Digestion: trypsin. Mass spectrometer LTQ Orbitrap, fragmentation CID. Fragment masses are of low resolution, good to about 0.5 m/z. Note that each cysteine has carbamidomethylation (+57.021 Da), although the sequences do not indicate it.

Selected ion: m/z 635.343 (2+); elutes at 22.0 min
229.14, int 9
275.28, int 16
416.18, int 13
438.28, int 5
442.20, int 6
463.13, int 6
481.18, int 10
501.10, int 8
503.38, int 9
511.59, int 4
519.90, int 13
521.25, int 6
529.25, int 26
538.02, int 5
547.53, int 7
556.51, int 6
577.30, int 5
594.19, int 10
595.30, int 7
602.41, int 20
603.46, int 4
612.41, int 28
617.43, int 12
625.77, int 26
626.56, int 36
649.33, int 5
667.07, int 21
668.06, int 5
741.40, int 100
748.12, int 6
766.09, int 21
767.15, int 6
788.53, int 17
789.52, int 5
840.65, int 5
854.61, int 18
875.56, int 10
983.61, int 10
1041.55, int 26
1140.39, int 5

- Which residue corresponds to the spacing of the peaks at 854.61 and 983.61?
  The match is glutamate (E): gap 129.00, residue mass 129.04.

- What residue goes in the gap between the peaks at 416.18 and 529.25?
  With a residue mass of 113.08, leucine or isoleucine (L/I) matches the gap of 113.07.

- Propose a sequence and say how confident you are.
  TGQEITPTGRPL (almost certain)

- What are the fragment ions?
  {"229.14": "y2", "416.18": "b4", "442.20": "y4", "521.25": "b10 2+", "529.25": "b5", "556.51": "y10 2+", "612.41": "b6-H2O", "626.56": "prec-H2O 2+", "741.40": "y7", "854.61": "y8", "983.61": "y9", "1041.55": "b10"}

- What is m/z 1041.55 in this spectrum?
  Ion b10 is the peak at m/z 1041.55: the first 10 residues (TGQEITPTGR), charge 1+.